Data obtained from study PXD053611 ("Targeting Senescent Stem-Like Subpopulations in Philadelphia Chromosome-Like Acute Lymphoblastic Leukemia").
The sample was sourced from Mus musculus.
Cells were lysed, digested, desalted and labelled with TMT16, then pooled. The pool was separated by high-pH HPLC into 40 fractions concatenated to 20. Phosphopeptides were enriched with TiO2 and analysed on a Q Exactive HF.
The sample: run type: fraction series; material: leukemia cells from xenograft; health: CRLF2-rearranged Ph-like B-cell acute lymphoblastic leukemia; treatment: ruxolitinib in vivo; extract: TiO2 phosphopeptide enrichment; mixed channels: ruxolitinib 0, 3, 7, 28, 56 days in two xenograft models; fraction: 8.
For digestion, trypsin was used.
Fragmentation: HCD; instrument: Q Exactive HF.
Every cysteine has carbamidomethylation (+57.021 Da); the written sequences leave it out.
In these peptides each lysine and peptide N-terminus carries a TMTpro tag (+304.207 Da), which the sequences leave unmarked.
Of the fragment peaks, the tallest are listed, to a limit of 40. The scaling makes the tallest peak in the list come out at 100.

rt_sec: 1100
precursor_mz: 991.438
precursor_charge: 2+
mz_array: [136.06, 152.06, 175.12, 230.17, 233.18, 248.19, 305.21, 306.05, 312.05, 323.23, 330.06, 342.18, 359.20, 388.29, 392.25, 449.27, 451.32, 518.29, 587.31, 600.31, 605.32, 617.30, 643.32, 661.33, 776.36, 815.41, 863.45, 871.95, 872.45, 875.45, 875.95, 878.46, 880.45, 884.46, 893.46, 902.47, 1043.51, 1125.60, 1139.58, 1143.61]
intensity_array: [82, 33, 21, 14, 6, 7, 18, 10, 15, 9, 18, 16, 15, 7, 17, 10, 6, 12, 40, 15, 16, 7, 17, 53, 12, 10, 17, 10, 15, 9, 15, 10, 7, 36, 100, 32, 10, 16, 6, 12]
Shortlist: {"SGS[+79.9663]S[+79.9663]PGLRDGSGTPSR": "70%", "SGS[+79.9663]SPGLRDGSGT[+79.9663]PSR": "10%", "SGSS[+79.9663]PGLRDGSGT[+79.9663]PSR": "5%", "SGS[+79.9663]SPGLRDGS[+79.9663]GTPSR": "5%"}
Too few site-determining ions to place the modification firmly.
Protein: Serine/arginine repetitive matrix protein 2 (Srrm2, Q8BTI8)
Position in protein: 1397-1412
Observed mass: 1980.861 Da
Fragment annotation (first sequence): 661.33 [y7], 175.12 [y1], 305.21 [whole tag], 643.32 [y7-H2O], 392.25 [b1], 342.18 [y3-NH3], 359.20 [y3], 600.31 [y12 2+], 518.29 [b3-H3PO4], 776.36 [y8], 449.27 [b2]